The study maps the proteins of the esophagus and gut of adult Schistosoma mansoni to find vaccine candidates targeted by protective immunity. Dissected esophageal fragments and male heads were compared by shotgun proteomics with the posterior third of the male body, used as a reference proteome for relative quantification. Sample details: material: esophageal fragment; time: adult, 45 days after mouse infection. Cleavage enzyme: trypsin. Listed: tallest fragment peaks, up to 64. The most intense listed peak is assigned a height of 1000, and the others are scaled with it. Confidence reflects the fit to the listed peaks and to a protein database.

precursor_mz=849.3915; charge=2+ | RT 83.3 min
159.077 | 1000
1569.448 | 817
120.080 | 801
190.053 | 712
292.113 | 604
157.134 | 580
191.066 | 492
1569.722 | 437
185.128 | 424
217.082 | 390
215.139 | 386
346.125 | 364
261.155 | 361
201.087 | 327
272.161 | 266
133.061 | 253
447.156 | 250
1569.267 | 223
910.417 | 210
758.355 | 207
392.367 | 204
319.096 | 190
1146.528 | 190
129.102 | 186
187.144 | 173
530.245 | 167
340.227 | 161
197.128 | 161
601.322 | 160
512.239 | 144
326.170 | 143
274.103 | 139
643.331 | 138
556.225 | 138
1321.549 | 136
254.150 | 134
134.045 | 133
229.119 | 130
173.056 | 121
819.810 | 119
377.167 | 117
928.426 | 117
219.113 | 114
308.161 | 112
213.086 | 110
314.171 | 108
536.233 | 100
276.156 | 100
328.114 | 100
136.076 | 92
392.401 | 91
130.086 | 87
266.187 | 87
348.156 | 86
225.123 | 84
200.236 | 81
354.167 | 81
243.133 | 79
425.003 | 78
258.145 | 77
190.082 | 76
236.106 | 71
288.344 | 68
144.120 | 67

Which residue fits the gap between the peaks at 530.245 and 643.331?
The spacing comes out at 113.086. That corresponds to leucine or isoleucine (L/I), residue mass 113.084.

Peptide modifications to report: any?
Yes, the peptide carries deamidation on N16.

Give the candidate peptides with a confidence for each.
1. ALSEELDSTFAELTGN[Deamidated] (confidence 0.95)

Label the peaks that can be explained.
m/z 120.08: immonium F
m/z 134.05: y1
m/z 157.13: a2
m/z 173.06: y2-H2O
m/z 185.13: b2
m/z 191.07: y2
m/z 254.15: b3-H2O
m/z 272.16: b3
m/z 274.10: y3-H2O
m/z 292.11: y3
m/z 314.17: internal AEL
m/z 328.11: internal SEE-H2O
m/z 346.13: internal SEE
m/z 348.16: internal FAE
m/z 512.24: b5-H2O
m/z 530.25: b5
m/z 643.33: b6
m/z 758.36: b7
m/z 928.43: b9-H2O
m/z 1146.53: b11-H2O

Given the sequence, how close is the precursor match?
theoretical_mz=849.3912; error=+0.3 ppm.

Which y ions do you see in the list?
y1, y2 and y3.

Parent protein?
Tropomyosin-2 (P42638), residues 269 to 284 (not unique: other genes encoding it, 3).

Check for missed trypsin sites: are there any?
Missed sites: 0.